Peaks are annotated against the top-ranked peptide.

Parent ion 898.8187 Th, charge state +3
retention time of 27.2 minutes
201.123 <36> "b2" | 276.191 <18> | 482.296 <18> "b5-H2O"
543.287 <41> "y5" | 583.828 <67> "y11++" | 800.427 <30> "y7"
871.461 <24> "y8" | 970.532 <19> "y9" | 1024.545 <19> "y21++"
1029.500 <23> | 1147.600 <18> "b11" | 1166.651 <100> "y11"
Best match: SLVSLFAGKDEPAAAAPVVAEKPAAER, high, 90%
Mods: none | Calculated mass: 2693.4388 Da | Precursor error: -1.7 ppm | Neutral mass: 2693.434 Da | Order not fixed by the main ion series: S1-L2, V3-F6, A7-E11, P12-A16, P17-V18, E21-K22, P23-R27

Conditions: Recorded for this sample: material: biological traces on historical clothing; extract: SDS-PAGE single band, trypsin digest. The proteins underwent trypsin digestion. MS used: Orbitrap Astral.